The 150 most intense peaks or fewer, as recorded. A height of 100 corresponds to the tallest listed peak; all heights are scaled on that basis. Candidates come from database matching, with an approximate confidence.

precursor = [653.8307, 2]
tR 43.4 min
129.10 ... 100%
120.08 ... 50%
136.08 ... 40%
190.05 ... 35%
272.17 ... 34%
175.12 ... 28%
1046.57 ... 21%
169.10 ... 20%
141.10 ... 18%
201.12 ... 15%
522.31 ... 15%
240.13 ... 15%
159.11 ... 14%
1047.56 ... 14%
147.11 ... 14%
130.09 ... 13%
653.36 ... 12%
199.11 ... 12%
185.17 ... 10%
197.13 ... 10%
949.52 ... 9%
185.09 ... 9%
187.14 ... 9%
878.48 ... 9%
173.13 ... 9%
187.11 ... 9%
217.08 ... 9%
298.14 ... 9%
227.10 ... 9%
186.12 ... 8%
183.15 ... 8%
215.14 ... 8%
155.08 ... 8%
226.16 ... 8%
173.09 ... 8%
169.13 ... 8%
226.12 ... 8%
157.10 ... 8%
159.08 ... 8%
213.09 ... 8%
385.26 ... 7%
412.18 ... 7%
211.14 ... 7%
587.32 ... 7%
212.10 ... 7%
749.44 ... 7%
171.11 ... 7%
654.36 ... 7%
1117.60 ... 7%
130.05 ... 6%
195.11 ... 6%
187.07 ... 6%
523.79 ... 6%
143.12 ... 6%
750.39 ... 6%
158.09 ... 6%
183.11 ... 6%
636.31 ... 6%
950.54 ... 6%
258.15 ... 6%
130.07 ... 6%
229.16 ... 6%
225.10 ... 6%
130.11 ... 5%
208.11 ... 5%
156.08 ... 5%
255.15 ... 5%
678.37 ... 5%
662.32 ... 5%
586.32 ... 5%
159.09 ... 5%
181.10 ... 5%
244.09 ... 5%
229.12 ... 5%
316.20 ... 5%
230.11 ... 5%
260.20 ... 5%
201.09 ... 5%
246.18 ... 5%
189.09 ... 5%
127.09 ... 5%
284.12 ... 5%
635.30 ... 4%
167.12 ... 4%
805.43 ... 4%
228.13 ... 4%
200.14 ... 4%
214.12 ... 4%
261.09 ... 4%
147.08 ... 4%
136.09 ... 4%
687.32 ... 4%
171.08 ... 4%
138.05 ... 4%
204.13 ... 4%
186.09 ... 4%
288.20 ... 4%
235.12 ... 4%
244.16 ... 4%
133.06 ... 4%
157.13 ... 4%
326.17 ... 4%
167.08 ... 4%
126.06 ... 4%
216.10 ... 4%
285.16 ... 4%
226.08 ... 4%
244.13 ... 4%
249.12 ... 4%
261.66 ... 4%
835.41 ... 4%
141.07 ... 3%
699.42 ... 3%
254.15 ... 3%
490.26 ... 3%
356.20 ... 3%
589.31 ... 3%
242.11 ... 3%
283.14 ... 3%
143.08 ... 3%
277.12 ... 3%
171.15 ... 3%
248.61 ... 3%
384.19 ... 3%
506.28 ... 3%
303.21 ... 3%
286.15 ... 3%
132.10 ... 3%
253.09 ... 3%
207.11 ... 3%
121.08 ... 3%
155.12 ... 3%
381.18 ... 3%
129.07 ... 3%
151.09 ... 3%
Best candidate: (ac)-M(ox)APAENIHIPR [99%]
Mods: acetylation on the N-terminus and oxidation on M1; Theoretical neutral mass: 1305.6500 Da; Precursor mass error: -2.4 ppm; Bond coverage: 9 of 10; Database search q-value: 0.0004; Neutral mass: 1305.647 Da
Marked peaks: [(175.12, "y1"), (272.17, "y2"), (385.26, "y3"), (522.31, "y4"), (749.44, "y6"), (878.48, "y7"), (949.52, "y8"), (1046.57, "y9"), (523.79, "y9^2"), (1117.60, "y10"), (190.05, "b1"), (261.09, "b2"), (158.09, "y1-NH3"), (255.15, "y2-NH3"), (240.13, "int APA"), (298.14, "int PAE"), (412.18, "int PAEN"), (662.32, "int PAENIH")]

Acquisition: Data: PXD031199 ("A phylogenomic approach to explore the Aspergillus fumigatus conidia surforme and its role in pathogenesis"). Conditions of this sample: material: conidial surface peptides (trypsin shaving); medium: potato dextrose agar. Proteolysis: trypsin. Which instrument? Q Exactive HF.